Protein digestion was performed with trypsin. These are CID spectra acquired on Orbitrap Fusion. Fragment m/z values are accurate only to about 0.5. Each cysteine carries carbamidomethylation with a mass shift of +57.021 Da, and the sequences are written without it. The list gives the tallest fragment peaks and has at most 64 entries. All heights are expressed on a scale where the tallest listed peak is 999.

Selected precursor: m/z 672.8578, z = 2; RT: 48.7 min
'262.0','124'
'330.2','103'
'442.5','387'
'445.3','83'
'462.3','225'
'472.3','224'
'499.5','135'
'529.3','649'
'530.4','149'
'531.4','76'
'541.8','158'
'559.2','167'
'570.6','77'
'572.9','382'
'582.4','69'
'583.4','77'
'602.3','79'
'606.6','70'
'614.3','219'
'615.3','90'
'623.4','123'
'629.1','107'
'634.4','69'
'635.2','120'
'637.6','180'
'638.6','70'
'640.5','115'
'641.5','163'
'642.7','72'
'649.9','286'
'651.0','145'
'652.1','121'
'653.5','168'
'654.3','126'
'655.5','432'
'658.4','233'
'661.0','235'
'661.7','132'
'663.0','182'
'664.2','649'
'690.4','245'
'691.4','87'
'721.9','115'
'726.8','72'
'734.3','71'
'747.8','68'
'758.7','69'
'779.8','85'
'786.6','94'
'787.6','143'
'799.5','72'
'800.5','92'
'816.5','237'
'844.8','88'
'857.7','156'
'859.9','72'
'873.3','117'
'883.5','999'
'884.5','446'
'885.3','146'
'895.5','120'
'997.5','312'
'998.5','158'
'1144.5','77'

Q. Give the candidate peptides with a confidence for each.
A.
- VTFNPQEGPSLR, probability 99%

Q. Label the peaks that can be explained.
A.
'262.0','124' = ?
'330.2','103' = b3-H2O
'442.5','387' = y8++
'445.3','83' = b4-NH3
'462.3','225' = b4
'472.3','224' = y4
'499.5','135' = y9++
'529.3','649' = y5
'530.4','149' = y5 isotope
'531.4','76' = ?
'541.8','158' = ?
'559.2','167' = ?
'570.6','77' = ?
'572.9','382' = y10++
'582.4','69' = ?
'583.4','77' = ?
'602.3','79' = ?
'606.6','70' = ?
'614.3','219' = ?
'615.3','90' = ?
'623.4','123' = y11++
'629.1','107' = ?
'634.4','69' = ?
'635.2','120' = ?
'637.6','180' = ?
'638.6','70' = ?
'640.5','115' = ?
'641.5','163' = ?
'642.7','72' = ?
'649.9','286' = ?
'651.0','145' = ?
'652.1','121' = ?
'653.5','168' = ?
'654.3','126' = ?
'655.5','432' = ?
'658.4','233' = y6
'661.0','235' = ?
'661.7','132' = ?
'663.0','182' = ?
'664.2','649' = prec-H2O++
'690.4','245' = ?
'691.4','87' = ?
'721.9','115' = ?
'726.8','72' = ?
'734.3','71' = ?
'747.8','68' = ?
'758.7','69' = ?
'779.8','85' = ?
'786.6','94' = y7
'787.6','143' = ?
'799.5','72' = b7-NH3
'800.5','92' = ?
'816.5','237' = b7
'844.8','88' = ?
'857.7','156' = ?
'859.9','72' = ?
'873.3','117' = b8
'883.5','999' = y8
'884.5','446' = y8 isotope
'885.3','146' = ?
'895.5','120' = ?
'997.5','312' = y9
'998.5','158' = y9 isotope
'1144.5','77' = y10

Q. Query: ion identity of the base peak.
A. Peak at m/z 883.5, assigned y8: the last 8 residues (PQEGPSLR), charge 1+.

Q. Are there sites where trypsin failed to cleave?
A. None present.

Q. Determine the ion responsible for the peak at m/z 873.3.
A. m/z 873.3 is assigned as b8, that is, the first 8 residues (VTFNPQEG), charge 1+.

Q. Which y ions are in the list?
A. y4, y5, y6, y7, y8, y9, y10 and y11.